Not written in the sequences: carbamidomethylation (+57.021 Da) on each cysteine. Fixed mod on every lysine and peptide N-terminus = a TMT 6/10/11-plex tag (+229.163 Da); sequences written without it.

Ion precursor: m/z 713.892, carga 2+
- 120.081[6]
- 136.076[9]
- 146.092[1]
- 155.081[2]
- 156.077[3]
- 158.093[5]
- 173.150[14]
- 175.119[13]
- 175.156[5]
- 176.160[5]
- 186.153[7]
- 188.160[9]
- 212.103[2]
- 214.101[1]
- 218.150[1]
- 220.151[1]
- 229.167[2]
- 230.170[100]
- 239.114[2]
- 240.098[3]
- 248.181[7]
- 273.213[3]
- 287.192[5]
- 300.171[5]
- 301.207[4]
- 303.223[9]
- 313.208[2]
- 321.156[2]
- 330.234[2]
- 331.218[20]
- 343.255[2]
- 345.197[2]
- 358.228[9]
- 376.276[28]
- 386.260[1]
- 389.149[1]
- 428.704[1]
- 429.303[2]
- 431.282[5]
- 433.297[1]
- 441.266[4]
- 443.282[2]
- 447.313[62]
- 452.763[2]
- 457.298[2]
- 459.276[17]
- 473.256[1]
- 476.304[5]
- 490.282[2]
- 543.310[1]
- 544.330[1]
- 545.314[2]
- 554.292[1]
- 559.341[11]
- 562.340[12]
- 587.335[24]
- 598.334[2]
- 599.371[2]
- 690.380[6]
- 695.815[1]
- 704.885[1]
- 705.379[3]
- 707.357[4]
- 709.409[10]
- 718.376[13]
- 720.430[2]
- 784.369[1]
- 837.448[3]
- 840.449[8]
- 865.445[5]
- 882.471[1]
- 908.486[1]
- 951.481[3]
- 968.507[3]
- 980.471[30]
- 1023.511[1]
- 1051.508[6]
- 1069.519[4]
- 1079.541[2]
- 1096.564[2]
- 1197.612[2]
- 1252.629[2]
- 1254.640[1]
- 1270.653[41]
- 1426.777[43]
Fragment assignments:
ion	m/z
y1 +K	376.276
y2 +A	447.313
y3 +D	562.340
y4 +F	709.409
y5 +M	840.449
y6 +Q	968.507
y7 +Q	1096.564
b1 +T	331.218
b2 +Q	459.276
b3 +Q	587.335
b4 +M	718.376
b5 +F	865.445
b6 +D	980.471
b7 +A	1051.508
y2-H2O	429.303
y3-H2O	544.330
y3-NH3	545.314
y6-NH3	951.481
y7-NH3	1079.541
b2-H2O	441.266
a1	303.223
a2	431.282
a3	559.341
a4	690.380
a5	837.448
a7	1023.511
precursor-H2O^2	704.885
precursor-NH3^2	705.379
precursor	1426.777
imm(F)	120.081
whole tag	230.170
Proposed peptides:
  TQQMFDAK (confidence 99%)
Mods: only the fixed ones; Theoretical neutral mass: 1425.7692 Da; Bond coverage: 7 of 7; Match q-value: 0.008; Termini: one end was not made by the enzyme; Residues the ladder does not order: none

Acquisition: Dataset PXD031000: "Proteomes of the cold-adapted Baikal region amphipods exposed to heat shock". Sample details: organism: Eulimnogammarus verrucosus; material: whole body; mixed conditions: heat shock (24.6 °C, 24 h), control 6 °C before and after exposition, pooled reference. The peptides result from digestion with trypsin. Instrument of acquisition: Q Exactive. These are deconvoluted peaks, so an ion of higher charge, the precursor included, can appear at its 1+ m/z.